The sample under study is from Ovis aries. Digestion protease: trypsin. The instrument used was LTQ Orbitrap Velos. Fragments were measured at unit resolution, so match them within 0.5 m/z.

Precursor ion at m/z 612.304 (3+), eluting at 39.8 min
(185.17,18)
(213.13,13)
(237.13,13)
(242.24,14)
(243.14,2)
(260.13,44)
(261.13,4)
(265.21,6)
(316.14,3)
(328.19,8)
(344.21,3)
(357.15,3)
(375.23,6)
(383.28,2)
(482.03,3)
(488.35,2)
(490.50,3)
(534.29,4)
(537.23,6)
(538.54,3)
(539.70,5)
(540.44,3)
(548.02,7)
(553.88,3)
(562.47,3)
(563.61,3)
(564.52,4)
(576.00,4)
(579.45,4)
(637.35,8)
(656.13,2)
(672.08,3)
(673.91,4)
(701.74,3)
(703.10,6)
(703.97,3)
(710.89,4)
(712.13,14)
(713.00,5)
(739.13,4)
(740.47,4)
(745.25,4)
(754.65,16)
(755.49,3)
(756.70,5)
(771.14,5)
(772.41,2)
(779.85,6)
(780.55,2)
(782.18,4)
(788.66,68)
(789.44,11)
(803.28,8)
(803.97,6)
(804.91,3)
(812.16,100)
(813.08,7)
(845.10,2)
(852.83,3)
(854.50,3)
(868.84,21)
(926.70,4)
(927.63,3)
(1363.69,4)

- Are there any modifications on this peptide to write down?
  Yes, the peptide bears oxidation on M9.

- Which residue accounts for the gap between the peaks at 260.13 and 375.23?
  A difference of 115.10 is observed; it matches aspartate (D), residue mass 115.03.

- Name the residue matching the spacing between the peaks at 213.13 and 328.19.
  The gap amounts to 115.06; the matching residue is aspartate (D) at residue mass 115.03.

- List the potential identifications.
  VLDSFSNGM(ox)KHLDDLK, high

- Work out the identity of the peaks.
  185.17 = a2, 213.13 = b2, 242.24 = y2-H2O, 260.13 = y2, 328.19 = b3, 375.23 = y3, 534.29 = a5, 637.35 = y11^2, 710.89 = y12^2, 740.47 = y6, 754.65 = y13^2, 788.66 = b14^2, 812.16 = y14^2, 845.10 = b15^2, 868.84 = y15^2